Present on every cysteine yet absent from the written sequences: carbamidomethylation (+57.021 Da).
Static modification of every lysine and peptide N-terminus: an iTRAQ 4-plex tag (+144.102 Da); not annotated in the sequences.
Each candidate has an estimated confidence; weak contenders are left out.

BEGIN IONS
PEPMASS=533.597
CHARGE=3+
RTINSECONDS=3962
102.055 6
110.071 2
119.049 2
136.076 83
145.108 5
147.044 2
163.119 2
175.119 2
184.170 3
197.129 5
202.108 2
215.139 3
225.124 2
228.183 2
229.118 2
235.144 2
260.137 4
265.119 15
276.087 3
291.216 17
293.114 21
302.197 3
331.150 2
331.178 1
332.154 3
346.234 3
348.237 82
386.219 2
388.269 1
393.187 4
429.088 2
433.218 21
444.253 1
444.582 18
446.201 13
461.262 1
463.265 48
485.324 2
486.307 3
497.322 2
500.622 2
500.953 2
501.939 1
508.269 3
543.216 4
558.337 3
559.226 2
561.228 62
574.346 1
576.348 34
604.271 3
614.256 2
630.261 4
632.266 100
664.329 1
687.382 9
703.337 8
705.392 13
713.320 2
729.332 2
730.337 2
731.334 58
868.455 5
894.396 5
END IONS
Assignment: DADDAVYELDGK 0.99
PTMs: only the fixed ones
Formula: C63[13C]6H107N15[15N]2O26
Explained intensity: 83%
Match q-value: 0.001
Protein match: Serine/arginine-rich splicing factor 5 (SRSF5, Q13243)
Protein's organism: Homo sapiens
Precursor neutral mass: 1597.769 Da
Order taken from the database: none
Identified fragments: b5 at 632.27, Y immonium at 136.08, y2 at 348.24, b4 at 561.23, b6 at 731.33, y3 at 463.27, y4 at 576.35, internal-YE at 293.11, y1 at 291.22, internal-YE-CO at 265.12, b3 at 446.20, y5 at 705.39, y5-H2O at 687.38, a6 at 703.34, E immonium at 102.06, y6 at 868.46, intact tag at 145.11, b7 at 894.40, b4-H2O at 543.22, b1 at 260.14, a5 at 604.27, y4-H2O at 558.34, internal-LD at 229.12, b5-H2O at 614.26, b6-H2O at 713.32, b2 at 331.18

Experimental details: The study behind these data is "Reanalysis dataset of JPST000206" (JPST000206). The sample derives from Homo sapiens. The protein sample was treated with trypsin for digestion. The mass spectrometer was LTQ Orbitrap Velos.